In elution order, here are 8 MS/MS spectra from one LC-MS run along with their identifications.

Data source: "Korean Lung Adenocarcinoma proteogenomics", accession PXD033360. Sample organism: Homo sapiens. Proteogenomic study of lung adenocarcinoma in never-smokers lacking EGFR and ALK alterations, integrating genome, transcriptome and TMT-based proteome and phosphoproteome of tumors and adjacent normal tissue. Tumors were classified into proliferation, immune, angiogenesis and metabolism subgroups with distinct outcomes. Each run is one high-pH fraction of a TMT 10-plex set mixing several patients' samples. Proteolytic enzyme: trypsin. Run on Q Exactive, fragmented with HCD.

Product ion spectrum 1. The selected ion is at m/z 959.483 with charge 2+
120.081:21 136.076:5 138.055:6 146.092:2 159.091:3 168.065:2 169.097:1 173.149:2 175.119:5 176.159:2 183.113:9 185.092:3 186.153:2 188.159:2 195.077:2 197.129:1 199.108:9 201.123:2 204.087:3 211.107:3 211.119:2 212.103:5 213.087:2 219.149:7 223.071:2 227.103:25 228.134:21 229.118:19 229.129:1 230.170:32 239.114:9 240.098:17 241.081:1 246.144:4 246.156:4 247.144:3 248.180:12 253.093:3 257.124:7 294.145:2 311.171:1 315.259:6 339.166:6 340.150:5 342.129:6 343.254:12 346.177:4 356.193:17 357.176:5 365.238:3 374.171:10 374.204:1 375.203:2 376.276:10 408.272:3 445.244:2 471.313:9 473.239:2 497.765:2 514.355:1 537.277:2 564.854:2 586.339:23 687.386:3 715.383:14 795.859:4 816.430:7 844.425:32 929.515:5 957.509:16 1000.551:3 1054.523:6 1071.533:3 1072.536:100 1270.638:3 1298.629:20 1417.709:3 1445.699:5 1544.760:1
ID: (tmt)-LQDEELDPEFVQQV
Estimated confidence: firm, 99%
Monoisotopic mass: 1916.9570 Da
Explained intensity: 75%
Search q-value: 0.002
Ion assignments: b7 (1072.536) | b5 (844.425) | intact tag (230.170) | internal-PE (227.103) | b3 (586.339) | y2-H2O (228.134) | immonium F (120.081) | b9 (1298.629) | y2-NH3 (229.118) | y3-H2O (356.193) | b6 (957.509) | b4 (715.383) | b1 (343.254) | internal-PEF (374.171) | internal-PE-CO (199.108) | b2 (471.313) | a5 (816.430) | internal-FV-CO (219.149) | internal-QQ (257.124) | b7-H2O (1054.523) | internal-DPE (342.129) | a1 (315.259) | y3-NH3 (357.176) | a6 (929.515) | b10 (1445.699) | y2 (246.144) | a9 (1270.638) | a4 (687.386) | a10 (1417.709) | internal-DP-CO (185.092) | internal-FV (247.144) | internal-PEFV (473.239) | internal-DP (213.087) | internal-FVQ (375.203) | internal-QQ-CO (229.129) | y3 (374.204) | b11 (1544.760)

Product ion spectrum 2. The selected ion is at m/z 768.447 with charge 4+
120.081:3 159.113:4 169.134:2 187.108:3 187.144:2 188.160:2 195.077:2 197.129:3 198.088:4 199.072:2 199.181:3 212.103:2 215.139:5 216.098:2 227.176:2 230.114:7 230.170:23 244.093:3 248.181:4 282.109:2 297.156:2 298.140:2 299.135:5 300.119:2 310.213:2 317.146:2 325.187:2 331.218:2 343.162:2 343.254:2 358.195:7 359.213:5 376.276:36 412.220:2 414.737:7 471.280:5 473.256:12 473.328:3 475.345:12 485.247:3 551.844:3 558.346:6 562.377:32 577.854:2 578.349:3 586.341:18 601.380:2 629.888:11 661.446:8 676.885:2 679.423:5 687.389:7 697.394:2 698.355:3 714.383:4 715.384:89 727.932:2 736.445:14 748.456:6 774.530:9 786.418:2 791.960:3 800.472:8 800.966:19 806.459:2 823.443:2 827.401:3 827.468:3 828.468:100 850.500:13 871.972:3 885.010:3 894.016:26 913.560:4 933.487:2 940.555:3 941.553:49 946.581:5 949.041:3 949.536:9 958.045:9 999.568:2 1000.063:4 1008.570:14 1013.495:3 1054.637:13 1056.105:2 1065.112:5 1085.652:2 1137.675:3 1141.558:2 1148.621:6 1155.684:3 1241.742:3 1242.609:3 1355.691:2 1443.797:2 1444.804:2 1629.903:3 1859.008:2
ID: (tmt)-ENLELILTQSVENVGVRGDLVSVK(tmt) at M+1
Estimated confidence: firm, 99%
Monoisotopic mass: 3068.7487 Da
Explained intensity: 86%
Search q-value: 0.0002
Organism: Homo sapiens
Ion assignments: b5 (828.468) | b4 (715.384) | b6 (941.553) | y1 (376.276) | y3 (562.377) | y15++ (894.016) | intact tag (230.170) | y13++ (800.966) | b3 (586.341) | y17++ (1008.570) | y12++ (736.445) | y14++ (850.500) | b7 (1054.637) | b2 (473.256) | y2 (475.345) | y10++ (629.888) | y16++ (958.045) | y16-NH3++ (949.536) | y5 (774.530) | y4 (661.446) | a5 (800.472) | a4 (687.389) | internal-TQ (230.114) | b19++ (1148.621) | a3 (558.346) | y18++ (1065.112) | internal-TQS-H2O (299.135) | y11++ (679.423) | b1 (359.213) | internal-LT (215.139) | y7 (946.581) | a6 (913.560) | y17-NH3++ (1000.063) | internal-QS-H2O (198.088) | internal-SV-CO (159.113) | y8++ (551.844) | b4-NH3 (698.355) | y16-H2O++ (949.041) | internal-LT-H2O (197.129) | internal-LI-CO (199.181) | y10-NH3 (1241.742) | y15-H2O++ (885.010) | internal-EN (244.093) | b8 (1155.684) | b8-H2O (1137.675) | y13-H2O++ (791.960) | internal-SV (187.108) | internal-TQS (317.146) | internal-LI (227.176) | internal-VEN (343.162) | internal-LT-CO (187.144) | y18-H2O++ (1056.105) | y12-NH3++ (727.932) | y17-H2O++ (999.568) | y8-NH3 (1085.652) | internal-QS (216.098) | internal-TQ-H2O (212.103) | y9++ (601.380) | a1 (331.218)

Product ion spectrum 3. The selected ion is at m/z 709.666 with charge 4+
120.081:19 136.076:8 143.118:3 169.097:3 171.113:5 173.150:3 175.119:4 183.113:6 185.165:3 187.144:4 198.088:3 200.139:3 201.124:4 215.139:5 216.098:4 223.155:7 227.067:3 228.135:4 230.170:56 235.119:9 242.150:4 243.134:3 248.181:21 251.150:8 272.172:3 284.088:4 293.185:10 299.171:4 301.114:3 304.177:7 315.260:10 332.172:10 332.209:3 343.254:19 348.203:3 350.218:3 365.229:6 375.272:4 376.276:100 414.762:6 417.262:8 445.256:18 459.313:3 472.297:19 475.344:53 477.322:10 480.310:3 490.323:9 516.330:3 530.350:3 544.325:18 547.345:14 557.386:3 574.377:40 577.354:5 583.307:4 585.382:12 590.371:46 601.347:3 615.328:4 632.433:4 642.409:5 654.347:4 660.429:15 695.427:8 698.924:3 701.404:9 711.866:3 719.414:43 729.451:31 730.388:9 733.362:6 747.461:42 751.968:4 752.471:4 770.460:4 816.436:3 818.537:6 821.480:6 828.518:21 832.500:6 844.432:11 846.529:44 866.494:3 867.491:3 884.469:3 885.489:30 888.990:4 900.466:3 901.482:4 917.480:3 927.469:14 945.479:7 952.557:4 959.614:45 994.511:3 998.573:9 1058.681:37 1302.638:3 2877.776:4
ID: (tmt)-IFGLSVLVPPHIVGENTLEDVK(tmt) at M+1
Estimated confidence: firm, 99%
Monoisotopic mass: 2833.6359 Da
Explained intensity: 68%
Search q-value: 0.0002
Organism: Homo sapiens
Ion assignments: y1 (376.276) | intact tag (230.170) | y2 (475.344) | y3 (590.371) | b7 (959.614) | b6 (846.529) | y4 (719.414) | b5 (747.461) | b8 (1058.681) | b5-H2O (729.451) | b6-H2O (828.518) | immonium F (120.081) | b1 (343.254) | internal-PPHI (445.256) | internal-PPHIV (544.325) | b4 (660.429) | b3 (547.345) | internal-PPH (332.172) | a1 (315.260) | internal-PH (235.119) | y4-H2O (701.404) | b2 (490.323) | b11++ (695.427) | internal-HI (251.150) | internal-HI-CO (223.155) | internal-LS-H2O (183.113) | y5 (832.500) | a6 (818.537) | internal-TL (215.139) | internal-GL (171.113) | internal-TL-CO (187.144) | internal-LS (201.124) | y14++ (888.990) | b12++ 13C (752.471) | internal-NT (216.098) | b12++ (751.968) | a4 (632.433) | internal-GL-CO (143.118) | internal-LE (243.134) | internal-PHI (348.203) | internal-NT-H2O (198.088) | internal-GEN (301.114) | internal-PPHIVG (601.347) | internal-HIV (350.218)

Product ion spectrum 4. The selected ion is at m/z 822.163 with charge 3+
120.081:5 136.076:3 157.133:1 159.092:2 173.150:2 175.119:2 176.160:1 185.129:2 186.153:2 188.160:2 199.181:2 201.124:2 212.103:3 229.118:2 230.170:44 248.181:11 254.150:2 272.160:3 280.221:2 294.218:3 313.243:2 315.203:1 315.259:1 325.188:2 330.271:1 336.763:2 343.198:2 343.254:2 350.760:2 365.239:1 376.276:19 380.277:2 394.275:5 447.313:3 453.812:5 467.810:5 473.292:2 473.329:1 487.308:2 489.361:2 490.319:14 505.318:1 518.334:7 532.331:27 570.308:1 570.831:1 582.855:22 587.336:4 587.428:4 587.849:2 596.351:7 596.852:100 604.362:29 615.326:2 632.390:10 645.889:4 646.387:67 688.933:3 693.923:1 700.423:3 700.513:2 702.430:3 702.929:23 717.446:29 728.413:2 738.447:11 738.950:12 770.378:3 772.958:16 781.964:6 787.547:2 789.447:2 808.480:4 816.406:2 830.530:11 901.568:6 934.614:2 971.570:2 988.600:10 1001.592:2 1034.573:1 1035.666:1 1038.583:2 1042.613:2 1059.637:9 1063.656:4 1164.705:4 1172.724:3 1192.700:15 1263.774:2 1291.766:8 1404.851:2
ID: (tmt)-K(tmt)LSFEEVIASAILNNK(tmt) at M+1
Estimated confidence: firm, 99%
Monoisotopic mass: 2462.4717 Da
Explained intensity: 80%
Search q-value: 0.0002
Organism: Homo sapiens
Ion assignments: b6++ (596.852) | b7++ (646.387) | intact tag (230.170) | y4 (717.446) | y3 (604.362) | b5++ (532.331) | b8++ (702.929) | y1 (376.276) | b10-H2O++ (772.958) | b6 (1192.700) | y2 (490.319) | b9++ 13C (738.950) | y5 (830.530) | b9++ (738.447) | y7 (988.600) | y8 (1059.637) | b7 (1291.766) | b10++ (781.964) | y6 (901.568) | immonium F (120.081) | b3++ (394.275) | b4++ (467.810) | b1 (587.428) | b11-H2O++ (808.480) | y3-NH3 (587.336) | b5 (1063.656) | a6 (1164.705) | y9 (1172.724) | y4-NH3 (700.423) | b1++ (294.218) | internal-IAS (272.160) | b8 (1404.851) | y8-NH3 (1042.613) | b2 (700.513) | y2-NH3 (473.292) | internal-IA (185.129) | a7 (1263.774) | internal-IAS-H2O (254.150) | b2++ (350.760) | b4 (934.614) | y7-NH3 (971.570) | internal-EV (229.118) | internal-LS (201.124) | b3 (787.547) | b6-H2O++ (587.849) | internal-IASA (343.198) | internal-IA-CO (157.133) | a5 (1035.666) | b8-H2O++ (693.923)

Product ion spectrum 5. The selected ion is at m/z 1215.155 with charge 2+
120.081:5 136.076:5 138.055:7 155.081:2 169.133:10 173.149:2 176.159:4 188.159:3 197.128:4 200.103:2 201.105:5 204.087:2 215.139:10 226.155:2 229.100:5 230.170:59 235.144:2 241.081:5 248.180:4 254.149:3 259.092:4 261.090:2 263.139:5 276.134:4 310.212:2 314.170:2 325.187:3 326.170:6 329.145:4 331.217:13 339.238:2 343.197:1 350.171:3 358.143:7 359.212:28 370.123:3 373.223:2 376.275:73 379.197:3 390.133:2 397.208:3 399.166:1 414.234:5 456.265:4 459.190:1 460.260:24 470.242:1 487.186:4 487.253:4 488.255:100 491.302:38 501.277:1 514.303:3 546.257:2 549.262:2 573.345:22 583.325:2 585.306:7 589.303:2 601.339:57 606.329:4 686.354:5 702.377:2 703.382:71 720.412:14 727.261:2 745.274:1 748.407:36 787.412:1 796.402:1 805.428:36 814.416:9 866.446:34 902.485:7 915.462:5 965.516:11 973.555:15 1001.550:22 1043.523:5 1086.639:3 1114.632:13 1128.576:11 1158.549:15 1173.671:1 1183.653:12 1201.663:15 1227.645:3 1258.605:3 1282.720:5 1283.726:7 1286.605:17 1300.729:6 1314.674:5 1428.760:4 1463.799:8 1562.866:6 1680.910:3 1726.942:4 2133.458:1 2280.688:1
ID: (tmt)-EEIFGPVLSVYVYPDDK(tmt) at M+1
Estimated confidence: firm, 99%
Monoisotopic mass: 2427.2979 Da
Explained intensity: 80%
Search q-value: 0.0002
Organism: Homo sapiens
Ion assignments: b2 (488.255) | y1 (376.275) | y4 (703.382) | intact tag (230.170) | b3 (601.339) | y2 (491.302) | b5 (805.428) | b4 (748.407) | y5 (866.446) | b1 (359.212) | a2 (460.260) | b7 (1001.550) | a3 (573.345) | b9 (1201.663) | a7 (973.555) | a4 (720.412) | a1 (331.217) | b8 (1114.632) | b9-H2O (1183.653) | y7 (1128.576) | y6 (965.516) | internal-PV-CO (169.133) | b11 (1463.799) | b6 (902.485) | b10-H2O 13C (1283.726) | b12 (1562.866) | b10 (1300.729) | y4-NH3 (686.354) | y9 (1314.674) | b10-H2O (1282.720) | immonium F (120.081) | immonium Y (136.076) | internal-VY (263.139) | internal-PV (197.128) | y3 (606.329) | a8 (1086.639) | y13 (1680.910) | internal-GPV (254.149) | y8 (1227.645) | internal-SVY (350.171) | b3-H2O (583.325) | internal-PVL (310.212) | internal-GP (155.081) | internal-VY-CO (235.144) | y3-NH3 (589.303) | b5-H2O (787.412) | b2-H2O (470.242) | a9 (1173.671)

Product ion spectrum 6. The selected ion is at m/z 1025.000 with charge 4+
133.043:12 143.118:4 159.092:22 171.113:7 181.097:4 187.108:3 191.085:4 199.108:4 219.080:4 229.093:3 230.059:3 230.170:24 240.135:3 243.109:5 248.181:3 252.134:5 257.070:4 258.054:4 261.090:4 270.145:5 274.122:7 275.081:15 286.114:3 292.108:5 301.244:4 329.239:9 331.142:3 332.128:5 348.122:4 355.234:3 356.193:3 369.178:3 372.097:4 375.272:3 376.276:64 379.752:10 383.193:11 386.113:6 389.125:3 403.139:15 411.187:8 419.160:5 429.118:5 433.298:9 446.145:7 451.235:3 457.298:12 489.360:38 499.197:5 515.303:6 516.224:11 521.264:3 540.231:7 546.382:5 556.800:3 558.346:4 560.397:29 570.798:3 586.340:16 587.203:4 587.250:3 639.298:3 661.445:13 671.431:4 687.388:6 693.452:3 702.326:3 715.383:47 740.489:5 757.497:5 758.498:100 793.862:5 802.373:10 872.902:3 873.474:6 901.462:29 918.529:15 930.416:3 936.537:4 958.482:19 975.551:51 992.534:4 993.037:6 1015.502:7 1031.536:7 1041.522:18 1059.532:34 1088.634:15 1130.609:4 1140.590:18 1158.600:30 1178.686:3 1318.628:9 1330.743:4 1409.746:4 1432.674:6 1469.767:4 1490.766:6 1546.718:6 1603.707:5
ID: (tmt)-VQEEWGTVC(cam)NNGWSMEAVSVIC(cam)NQLGC(cam)PTAIK(tmt) at M+1
Estimated confidence: firm, 98%
Monoisotopic mass: 4094.9728 Da
Explained intensity: 81%
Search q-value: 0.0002
Organism: Homo sapiens
Ion assignments: y5 (758.498) | y1 (376.276) | y7 (975.551) | b4 (715.383) | y2 (489.360) | b7 (1059.532) | b8 (1158.600) | b5 (901.462) | y3 (560.397) | intact tag (230.170) | immonium W (159.092) | b6 (958.482) | b7-H2O (1041.522) | b8-H2O (1140.590) | b3 (586.340) | internal-C(cam)NQ (403.139) | y8 (1088.634) | y6 (918.529) | internal-C(cam)N (275.081) | y4 (661.445) | immonium C(cam) (133.043) | b2 (457.298) | internal-IC(cam)NQ (516.224) | y5++ (379.752) | b1 (329.239) | b9 (1318.628) | a7 (1031.536) | internal-IC(cam) (274.122) | internal-C(cam)NNG (446.145) | internal-AV (171.113) | b10 (1432.674) | a4 (687.388) | b11 (1546.718) | y11 (1490.766) | internal-NQ (243.109) | y5-H2O (740.489) | internal-SMEA (419.160) | internal-PTA-H2O (252.134) | internal-MEA (332.128) | internal-PTA (270.145) | internal-ME (261.090) | a1 (301.244) | internal-PT (199.108) | internal-SME (348.122) | internal-SM (219.080) | a3 (558.346) | internal-PT-H2O (181.097) | internal-SM-CO (191.085) | a8 (1130.609) | internal-AV-CO (143.118) | y10 (1330.743) | internal-VS (187.108) | internal-GWS (331.142) | internal-NQL (356.193) | internal-C(cam)NN (389.125) | internal-NN (229.093) | internal-NNG (286.114)

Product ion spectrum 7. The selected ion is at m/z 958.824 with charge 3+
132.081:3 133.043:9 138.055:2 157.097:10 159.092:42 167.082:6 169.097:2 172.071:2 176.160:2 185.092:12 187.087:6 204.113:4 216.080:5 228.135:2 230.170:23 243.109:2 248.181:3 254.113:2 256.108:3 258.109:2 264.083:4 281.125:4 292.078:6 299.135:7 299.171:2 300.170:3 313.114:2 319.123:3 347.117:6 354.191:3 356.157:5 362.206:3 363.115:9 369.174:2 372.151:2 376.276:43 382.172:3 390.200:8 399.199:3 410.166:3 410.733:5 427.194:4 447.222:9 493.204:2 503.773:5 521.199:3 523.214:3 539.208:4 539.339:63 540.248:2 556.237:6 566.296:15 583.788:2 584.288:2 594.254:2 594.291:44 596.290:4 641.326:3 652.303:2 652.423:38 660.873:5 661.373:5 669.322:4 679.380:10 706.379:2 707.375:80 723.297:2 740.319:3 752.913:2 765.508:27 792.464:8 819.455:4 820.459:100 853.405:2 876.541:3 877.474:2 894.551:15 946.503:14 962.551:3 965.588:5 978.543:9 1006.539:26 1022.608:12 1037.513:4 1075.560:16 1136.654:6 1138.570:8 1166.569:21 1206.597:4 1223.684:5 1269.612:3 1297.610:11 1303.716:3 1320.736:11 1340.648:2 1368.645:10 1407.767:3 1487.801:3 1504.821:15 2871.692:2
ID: (tmt)-C(cam)GFLLWC(cam)MAPSPSNGAELLYK(tmt) at M+2
Estimated confidence: firm, 99%
Monoisotopic mass: 2871.4527 Da
Explained intensity: 84%
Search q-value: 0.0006
Organism: Homo sapiens
Ion assignments: b5 (820.459) | b4 (707.375) | y2 (539.339) | b3 (594.291) | y1 (376.276) | immonium W (159.092) | y3 (652.423) | y4 (765.508) | b6 (1006.539) | intact tag (230.170) | b7 (1166.569) | a3 (566.296) | y12 (1504.821) | y5 (894.551) | y7 (1022.608) | internal-PS (185.092) | y10 (1320.736) | b8 (1297.610) | internal-PS-CO (157.097) | a4 (679.380) | b9 (1368.645) | immonium C(cam) (133.043) | internal-C(cam)MA (363.115) | b2 (447.222) | a6 (978.543) | a5 (792.464) | b1 (390.200) | a7 (1138.570) | internal-PSN (299.135) | internal-PSNGAE (556.237) | internal-PS-H2O (167.082) | y8 (1136.654) | internal-WC(cam) (347.117) | internal-C(cam)M (292.078) | y6 (965.588) | internal-PSNG (356.157) | y9 (1223.684) | y10++ 13C (661.373) | y10++ (660.873) | internal-C(cam)M-CO (264.083) | internal-PSNGA (427.194) | internal-PSN-H2O (281.125) | y5-H2O (876.541) | y11 (1407.767) | a1 (362.206) | a8 (1269.612) | y12-NH3 (1487.801) | internal-WC(cam)-CO (319.123) | internal-LW (300.170) | y10-NH3 (1303.716) | internal-NGA (243.109) | a9 (1340.648) | y12++ (752.913) | internal-PSPS (369.174) | internal-NG (172.071) | internal-GAE (258.109) | internal-AP (169.097) | internal-NGAE (372.151)

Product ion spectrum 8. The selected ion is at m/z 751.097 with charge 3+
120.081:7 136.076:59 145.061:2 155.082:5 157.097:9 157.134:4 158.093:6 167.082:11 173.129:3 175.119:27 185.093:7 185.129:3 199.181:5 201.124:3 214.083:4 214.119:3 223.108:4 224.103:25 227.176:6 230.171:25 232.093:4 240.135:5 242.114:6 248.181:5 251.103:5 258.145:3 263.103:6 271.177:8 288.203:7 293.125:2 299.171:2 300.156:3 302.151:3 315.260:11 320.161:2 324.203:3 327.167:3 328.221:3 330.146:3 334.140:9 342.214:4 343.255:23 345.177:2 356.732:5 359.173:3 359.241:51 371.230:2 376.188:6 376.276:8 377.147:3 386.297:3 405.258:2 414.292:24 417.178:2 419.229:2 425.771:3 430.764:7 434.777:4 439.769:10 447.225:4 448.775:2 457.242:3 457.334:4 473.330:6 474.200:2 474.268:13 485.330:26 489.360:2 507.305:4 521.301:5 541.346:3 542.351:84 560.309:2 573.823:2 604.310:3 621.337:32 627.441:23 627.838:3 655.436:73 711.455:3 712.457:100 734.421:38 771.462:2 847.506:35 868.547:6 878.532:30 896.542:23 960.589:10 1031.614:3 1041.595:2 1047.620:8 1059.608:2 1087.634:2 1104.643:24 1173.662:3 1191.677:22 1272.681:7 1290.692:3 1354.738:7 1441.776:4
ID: (tmt)-IAAGLGPSYSGSLLLFDALR at M+1
Estimated confidence: firm, 99%
Monoisotopic mass: 2249.2623 Da
Explained intensity: 90%
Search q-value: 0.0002
Organism: Homo sapiens
Ion assignments: b6 (712.457) | b4 (542.351) | b5 (655.436) | immonium Y (136.076) | y3 (359.241) | y6 (734.421) | y7 (847.506) | y5 (621.337) | b8-H2O (878.532) | y1 (175.119) | b3 (485.330) | intact tag (230.171) | internal-GPS-H2O (224.103) | y10 (1104.643) | b2 (414.292) | b8 (896.542) | b1 (343.255) | a5 (627.441) | y11 (1191.677) | y4 (474.268) | internal-PS-H2O (167.082) | a1 (315.260) | y8 (960.589) | internal-FDA (334.140) | internal-PS-CO (157.097) | y9 (1047.620) | y2-NH3 (271.177) | b12-H2O (1272.681) | y12 (1354.738) | y2 (288.203) | internal-PS (185.093) | immonium F (120.081) | y1-NH3 (158.093) | internal-FD (263.103) | internal-GPS (242.114) | a8 (868.547) | internal-LL (227.176) | internal-LFD (376.188) | internal-GP (155.082) | internal-SY (251.103) | internal-LL-CO (199.181) | internal-GSL-H2O (240.135) | internal-SY-CO (223.108) | internal-SGS-H2O (214.083) | internal-SGS (232.093) | internal-AL-CO (157.134) | y13 (1441.776) | a3 (457.334) | y3-NH3 (342.214) | internal-LFDA (447.225) | internal-DAL (300.156) | y4-NH3 (457.242) | y5-NH3 (604.310) | a2 (386.297) | a9 (1031.614) | y11-H2O (1173.662) | internal-AL (185.129) | internal-SL (201.124) | internal-SL-CO (173.129) | b12 (1290.692) | internal-GSL (258.145) | internal-SGSL (345.177) | b9 (1059.608) | b9-H2O (1041.595) | internal-SG (145.061) | internal-AGLG (299.171) | internal-GSLL (371.230)